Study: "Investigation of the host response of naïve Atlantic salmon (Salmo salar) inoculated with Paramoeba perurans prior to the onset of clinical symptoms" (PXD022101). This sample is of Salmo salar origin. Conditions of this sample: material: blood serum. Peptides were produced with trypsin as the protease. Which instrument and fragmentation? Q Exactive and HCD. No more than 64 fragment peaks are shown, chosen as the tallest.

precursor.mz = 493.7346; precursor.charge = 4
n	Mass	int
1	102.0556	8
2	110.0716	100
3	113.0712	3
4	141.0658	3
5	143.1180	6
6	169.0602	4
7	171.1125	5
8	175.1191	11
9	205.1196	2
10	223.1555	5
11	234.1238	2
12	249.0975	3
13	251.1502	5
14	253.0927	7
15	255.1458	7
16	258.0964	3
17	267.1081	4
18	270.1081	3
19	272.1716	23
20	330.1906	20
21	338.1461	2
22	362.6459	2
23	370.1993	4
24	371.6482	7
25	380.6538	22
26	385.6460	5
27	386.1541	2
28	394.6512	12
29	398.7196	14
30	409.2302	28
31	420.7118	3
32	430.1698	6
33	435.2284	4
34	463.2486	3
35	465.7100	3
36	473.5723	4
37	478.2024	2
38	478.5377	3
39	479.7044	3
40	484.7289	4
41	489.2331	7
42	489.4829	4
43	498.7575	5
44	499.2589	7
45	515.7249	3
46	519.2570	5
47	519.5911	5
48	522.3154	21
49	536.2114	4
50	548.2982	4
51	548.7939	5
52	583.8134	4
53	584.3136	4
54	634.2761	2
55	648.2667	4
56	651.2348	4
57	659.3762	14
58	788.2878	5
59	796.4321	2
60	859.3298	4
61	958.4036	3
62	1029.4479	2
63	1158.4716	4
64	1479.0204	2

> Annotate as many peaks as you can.
ion	m/z
a1	102.0556
immonium H	110.0716
AV-CO internal	143.1180
b2-H2O	169.0602
AV internal	171.1125
y1	175.1191
y3++	205.1196
HI-CO internal	223.1555
EH-H2O internal	249.0975
HI internal	251.1502
HD internal	253.0927
y2-NH3	255.1458
EH internal	267.1081
b3-H2O	270.1081
y2	272.1716
y5++	330.1906
AEH internal	338.1461
b7-H2O++	394.6512
y6++	398.7196
y3	409.2302
b8-H2O++	430.1698
y11+++	435.2284
y12+++	473.5723
b9-H2O++	479.7044
p-H2O++++	489.2331
p-NH3++++	489.4829
y8++	498.7575
y13+++	519.2570
y13+++ M+1	519.5911
y4	522.3154
b5-H2O	536.2114
y9++	548.2982
y10++	583.8134
y10++ M+1	584.3136
b12-H2O++	648.2667
b6-H2O	651.2348
y5	659.3762
b7-H2O	788.2878
y6	796.4321
b8-H2O	859.3298
b9-H2O	958.4036
b10-H2O	1029.4479
b11-H2O	1158.4716

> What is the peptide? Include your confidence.
EGTEHDHAVAEHHIHPR
Probability correct: 99%
Alternatives: nothing close